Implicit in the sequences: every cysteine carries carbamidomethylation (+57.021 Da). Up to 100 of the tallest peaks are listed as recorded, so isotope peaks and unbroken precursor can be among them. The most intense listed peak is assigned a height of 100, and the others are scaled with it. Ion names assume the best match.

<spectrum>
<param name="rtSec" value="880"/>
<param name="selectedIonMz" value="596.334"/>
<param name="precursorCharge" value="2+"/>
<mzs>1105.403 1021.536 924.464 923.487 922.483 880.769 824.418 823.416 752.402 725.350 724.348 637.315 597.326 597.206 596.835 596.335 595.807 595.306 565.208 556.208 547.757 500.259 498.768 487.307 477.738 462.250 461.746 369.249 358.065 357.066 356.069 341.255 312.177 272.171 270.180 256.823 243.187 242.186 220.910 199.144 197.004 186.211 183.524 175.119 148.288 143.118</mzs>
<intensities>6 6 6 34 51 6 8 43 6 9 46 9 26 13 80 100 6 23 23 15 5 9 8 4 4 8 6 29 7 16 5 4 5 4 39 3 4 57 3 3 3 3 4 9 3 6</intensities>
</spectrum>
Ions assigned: 596.335 -> precursor^2+, 596.835 -> precursor^2+ isotope, 242.186 -> a2, 922.483 -> y8, 724.348 -> y6, 823.416 -> y7, 270.180 -> b2, 923.487 -> y8 isotope, 369.249 -> b3, 637.315 -> y5, 500.259 -> y4, 725.350 -> y6 isotope, 175.119 -> y1, 824.418 -> y7 isotope, 143.118 -> a1, 461.746 -> y8^2+, 312.177 -> y2, 341.255 -> a3, 243.187 -> a2 isotope, 199.144 -> VV internal
Plausible peptides:
- (ac)-KVVVSHSTHR: 0.98
Molecular formula: C51H86N18O15
Monoisotopic mass: 1190.6520 Da
Share of listed intensity explained: 72%
Residues the ladder does not order: K1-V2, S7-T8

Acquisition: Species sampled: Homo sapiens. A COFRADIC protocol is applied to enrich ubiquitinated peptides from a native human Jurkat cell lysate and map endogenous ubiquitination sites without tagged ubiquitin or remnant antibodies. A single lysate was processed and its COFRADIC fractions were analysed separately by LC-MS/MS. Sample details: run type: fraction series; strain: Jurkat; material: cell lysate; extract: ubiquitinated peptides (COFRADIC enrichment); method: Q Exactive. The enzyme used for digestion was trypsin. Dissociation method: HCD.